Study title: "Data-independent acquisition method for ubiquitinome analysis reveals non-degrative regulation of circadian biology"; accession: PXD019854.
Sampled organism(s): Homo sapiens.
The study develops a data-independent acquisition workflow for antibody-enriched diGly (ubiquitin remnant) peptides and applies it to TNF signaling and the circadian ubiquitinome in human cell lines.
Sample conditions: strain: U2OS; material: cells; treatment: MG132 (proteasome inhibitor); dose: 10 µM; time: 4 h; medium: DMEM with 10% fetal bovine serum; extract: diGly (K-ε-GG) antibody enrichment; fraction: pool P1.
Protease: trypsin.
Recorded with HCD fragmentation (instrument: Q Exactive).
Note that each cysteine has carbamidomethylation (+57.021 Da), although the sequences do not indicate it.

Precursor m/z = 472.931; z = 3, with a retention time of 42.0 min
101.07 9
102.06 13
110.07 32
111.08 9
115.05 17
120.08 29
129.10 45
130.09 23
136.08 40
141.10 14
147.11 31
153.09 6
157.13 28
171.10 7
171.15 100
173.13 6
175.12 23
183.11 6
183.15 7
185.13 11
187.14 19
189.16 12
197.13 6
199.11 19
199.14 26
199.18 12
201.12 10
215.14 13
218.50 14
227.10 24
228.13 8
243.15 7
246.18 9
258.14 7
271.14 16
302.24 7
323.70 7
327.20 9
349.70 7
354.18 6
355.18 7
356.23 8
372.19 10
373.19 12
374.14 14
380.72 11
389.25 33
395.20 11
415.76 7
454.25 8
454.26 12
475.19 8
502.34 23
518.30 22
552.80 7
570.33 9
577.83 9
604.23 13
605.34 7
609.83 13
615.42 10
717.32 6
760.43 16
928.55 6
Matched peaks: 102.06 is Imm-E | 129.10 is y1-H2O+ | 130.09 is y1-NH3+ | 147.11 is y1+ | 171.15 is a2+ | 199.14 is b2+ | 374.14 is int(PEM[+15.9949]) | 389.25 is y2+ | 475.19 is int(PEM[+15.9949]T) | 502.34 is y3+ | 577.83 is y9-CH4SO++ | 604.23 is int(PEM[+15.9949]TE) | 609.83 is y9++ | 615.42 is y4+ | 717.32 is int(PEM[+15.9949]TEI) | 928.55 is y7-CH4SO+
Likeliest peptide: VVPEM[+15.9949]TEILK[+114.0429]K
Certainty: firm, 99%
Calculated monoisotopic mass: 1415.7694 Da | Explained intensity: 38% | Bonds covered: 5 of 10 | Protein match: Electron transfer flavoprotein subunit alpha, mitochondrial (ETFA, P13804) | Protein's organism: Homo sapiens | Residues whose order the peaks leave open: P3-E7